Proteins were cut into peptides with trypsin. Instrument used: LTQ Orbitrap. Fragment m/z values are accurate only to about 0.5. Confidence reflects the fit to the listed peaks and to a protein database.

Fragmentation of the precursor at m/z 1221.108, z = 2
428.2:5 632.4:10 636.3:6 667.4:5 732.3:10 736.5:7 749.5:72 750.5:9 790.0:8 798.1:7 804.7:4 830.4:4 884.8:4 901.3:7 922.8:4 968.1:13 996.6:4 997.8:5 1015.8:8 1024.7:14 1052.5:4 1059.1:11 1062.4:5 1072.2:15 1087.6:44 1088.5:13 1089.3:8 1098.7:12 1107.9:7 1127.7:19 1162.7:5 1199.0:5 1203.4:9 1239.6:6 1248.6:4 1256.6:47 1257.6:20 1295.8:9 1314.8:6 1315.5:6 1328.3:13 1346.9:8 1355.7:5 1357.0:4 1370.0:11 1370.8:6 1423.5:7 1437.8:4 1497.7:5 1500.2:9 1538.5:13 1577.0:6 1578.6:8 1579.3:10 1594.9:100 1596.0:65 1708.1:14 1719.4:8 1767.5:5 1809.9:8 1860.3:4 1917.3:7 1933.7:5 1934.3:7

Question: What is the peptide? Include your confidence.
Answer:
* LLS(+79.97)NPELPQLPQLNGDFGPPSK 99%

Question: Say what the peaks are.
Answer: y4 at 428.2; y6 at 632.4; y8 at 804.7; y12 at 1256.6; y13 at 1370.0; y14 at 1497.7; y15 at 1594.9; y15++ at 798.1; y16 at 1708.1; y19++ at 1024.7; b16 at 1809.9; y12-NH3 at 1239.6; y15-H2O at 1577.0; y19-H2O++ at 1015.8; y20-H3PO4++ at 1059.1; b6-H3PO4 at 636.3; b7-NH3 at 830.4; b10-H3PO4 at 1087.6; b7-H3PO4 or y14++ at 749.5; b10-H3PO4 iso1 at 1088.5; y12 iso1 at 1257.6; y13 iso1 at 1370.8; y15 iso1 at 1596.0

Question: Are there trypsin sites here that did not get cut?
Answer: No, none.